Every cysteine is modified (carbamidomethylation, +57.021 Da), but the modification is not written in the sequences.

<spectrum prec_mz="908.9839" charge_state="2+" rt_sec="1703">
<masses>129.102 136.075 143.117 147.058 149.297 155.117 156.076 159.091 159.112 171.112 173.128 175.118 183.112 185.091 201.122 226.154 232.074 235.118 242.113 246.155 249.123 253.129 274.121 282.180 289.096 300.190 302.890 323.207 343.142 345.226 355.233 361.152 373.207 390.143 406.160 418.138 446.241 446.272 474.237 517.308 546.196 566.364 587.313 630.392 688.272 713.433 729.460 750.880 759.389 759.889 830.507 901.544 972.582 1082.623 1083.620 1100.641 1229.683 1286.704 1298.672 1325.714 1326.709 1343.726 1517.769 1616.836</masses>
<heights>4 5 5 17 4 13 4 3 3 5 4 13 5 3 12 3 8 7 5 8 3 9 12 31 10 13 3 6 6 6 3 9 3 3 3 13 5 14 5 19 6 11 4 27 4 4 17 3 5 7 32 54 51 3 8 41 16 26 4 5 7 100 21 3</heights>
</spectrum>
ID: unassigned
Measured neutral mass: 1815.953 Da

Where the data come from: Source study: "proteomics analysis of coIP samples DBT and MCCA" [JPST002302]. The sample under study is from Mus musculus. Experimental condition: genotype: wild type; treatment: anti-MCCA antibody pull-down. Digest: trypsin. Acquired on Q Exactive with HCD.